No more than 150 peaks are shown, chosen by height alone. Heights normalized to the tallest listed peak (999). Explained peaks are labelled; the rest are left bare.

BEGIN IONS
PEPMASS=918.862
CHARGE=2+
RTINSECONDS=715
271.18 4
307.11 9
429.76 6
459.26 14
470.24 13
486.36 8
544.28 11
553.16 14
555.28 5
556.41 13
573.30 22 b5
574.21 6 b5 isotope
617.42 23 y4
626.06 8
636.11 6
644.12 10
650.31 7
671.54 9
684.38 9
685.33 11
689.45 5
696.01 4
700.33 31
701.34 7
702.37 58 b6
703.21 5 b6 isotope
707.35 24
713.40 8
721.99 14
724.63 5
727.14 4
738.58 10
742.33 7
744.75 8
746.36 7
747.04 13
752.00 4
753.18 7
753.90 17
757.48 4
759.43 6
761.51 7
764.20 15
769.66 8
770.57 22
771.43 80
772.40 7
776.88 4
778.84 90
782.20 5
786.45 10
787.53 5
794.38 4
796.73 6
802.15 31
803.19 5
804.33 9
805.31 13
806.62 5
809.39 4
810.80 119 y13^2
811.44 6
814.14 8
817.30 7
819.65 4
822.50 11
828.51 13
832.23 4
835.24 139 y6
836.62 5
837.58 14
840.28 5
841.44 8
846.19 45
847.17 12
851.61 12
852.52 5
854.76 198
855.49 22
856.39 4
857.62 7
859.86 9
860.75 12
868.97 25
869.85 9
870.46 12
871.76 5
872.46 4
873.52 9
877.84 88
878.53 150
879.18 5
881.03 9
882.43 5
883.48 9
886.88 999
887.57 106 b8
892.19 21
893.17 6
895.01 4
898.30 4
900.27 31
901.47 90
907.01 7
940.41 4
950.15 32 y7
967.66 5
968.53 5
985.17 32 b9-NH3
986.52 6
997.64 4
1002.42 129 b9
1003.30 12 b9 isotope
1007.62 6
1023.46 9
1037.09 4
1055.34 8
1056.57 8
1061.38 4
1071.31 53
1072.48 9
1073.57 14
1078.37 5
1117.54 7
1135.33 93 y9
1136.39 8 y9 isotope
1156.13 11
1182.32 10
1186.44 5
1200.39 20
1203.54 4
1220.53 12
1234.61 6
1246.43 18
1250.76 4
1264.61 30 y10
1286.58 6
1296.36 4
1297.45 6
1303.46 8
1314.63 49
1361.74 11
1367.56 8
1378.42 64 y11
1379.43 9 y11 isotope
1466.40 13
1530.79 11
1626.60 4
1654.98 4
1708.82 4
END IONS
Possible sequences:
1. SENKNEGQDAM[Oxidation]M[Oxidation]YC[Carbamidomethyl]K - very high, 99%
Modified residues: oxidation on M11, oxidation on M12 and carbamidomethylation on C14
Chemical formula: C71H113N21O30S3
Species: Mus musculus
Precursor neutral mass: 1835.709 Da
Residues whose order the peaks leave open: S1-E2, N3-K4, G7-Q8, A10-M11, M12-K15

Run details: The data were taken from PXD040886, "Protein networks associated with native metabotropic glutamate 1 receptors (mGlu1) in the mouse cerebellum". This sample is of Mus musculus origin. The study identifies proteins associated with native metabotropic glutamate receptor 1 (mGlu1) in mouse cerebellum by co-immunoprecipitation with anti-mGlu1α antibodies followed by LC-MS/MS. Immunoprecipitations from wild-type cerebellum were compared with those from Grm1 knockout cerebellum, which served as controls for nonspecific binding, using two antibodies (rabbit and guinea pig). Peptides were generated by digestion with trypsin. Spectra were acquired by CID fragmentation; the instrument was LTQ Orbitrap. Low-resolution MS/MS; allow 0.5 m/z on fragment masses.